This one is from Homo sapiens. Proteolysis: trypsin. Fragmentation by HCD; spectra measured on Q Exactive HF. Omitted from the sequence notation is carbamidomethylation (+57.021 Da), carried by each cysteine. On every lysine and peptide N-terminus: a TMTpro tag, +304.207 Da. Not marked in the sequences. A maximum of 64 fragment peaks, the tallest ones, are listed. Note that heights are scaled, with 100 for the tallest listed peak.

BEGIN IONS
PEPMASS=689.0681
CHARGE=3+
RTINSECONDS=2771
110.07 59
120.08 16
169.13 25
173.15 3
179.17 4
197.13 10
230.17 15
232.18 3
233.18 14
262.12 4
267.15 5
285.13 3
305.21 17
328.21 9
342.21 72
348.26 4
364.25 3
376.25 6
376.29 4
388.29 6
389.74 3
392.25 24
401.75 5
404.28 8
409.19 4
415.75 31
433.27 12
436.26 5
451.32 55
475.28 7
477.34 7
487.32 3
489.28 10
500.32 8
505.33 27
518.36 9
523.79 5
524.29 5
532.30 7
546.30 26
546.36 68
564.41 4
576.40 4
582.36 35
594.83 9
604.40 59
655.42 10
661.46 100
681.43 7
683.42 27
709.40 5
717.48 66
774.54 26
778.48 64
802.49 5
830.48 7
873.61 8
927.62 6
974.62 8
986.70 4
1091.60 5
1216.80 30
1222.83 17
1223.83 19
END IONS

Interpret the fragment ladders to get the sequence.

Given a precursor m/z of 689.0681 and a charge of 3+, the neutral mass equals 2064.182 Da.

The y ions, taken from the C-terminus, build up from water plus a proton (19.018):
y1 451.32: +432.30 = K(+304.21)
y2 582.36: +131.04 = M
y3 681.43: +99.07 = V
y4 778.48: +97.05 = P
From the last y ion to the intact peptide (MH+): 1286.71 = a gap, not read here

b series (read from the N-terminus; start 1.007, a proton):
b1 376.25: +375.24 = A with the terminal +304.21
b2 433.27: +57.02 = G
b3 546.36: +113.09 = L/I
b4 683.42: +137.06 = H
b5 830.48: +147.06 = F
b7 1091.60: +261.12 = tentatively F + N, order unknown

Joining the ladders at b 1091.60 and y 778.48: 196.12 = tentatively P + V, order unknown

Together the steps give AGLHF<gap 261.12><gap 196.12>PVMK, with each open stretch written as its mass. Leu and Ile weigh the same, so both are written L.

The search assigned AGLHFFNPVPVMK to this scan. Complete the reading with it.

FN accounts for the 261.12 gap (calc. 261.111).
PV accounts for the 196.12 gap (calc. 196.121).
The peptide's calculated mass is 2064.184 Da.

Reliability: 99%
Labelled peaks: 110.07 Imm-H; 120.08 Imm-F; 169.13 int PV-CO; 197.13 int PV; 262.12 int FN; 285.13 int HF; 305.21 tag ion; 342.21 b4(2+); 348.26 a1; 376.25 b1; 389.74 y4(2+); 409.19 int FFN; 415.75 b5(2+); 433.27 b2; 451.32 y1; 489.28 b6(2+); 518.36 a3; 524.29 int PVPVM; 546.30 b7(2+); 546.36 b3; 582.36 y2; 594.83 b8(2+); 655.42 a4; 681.43 y3; 683.42 b4; 778.48 y4; 802.49 a5; 830.48 b5; 1091.60 b7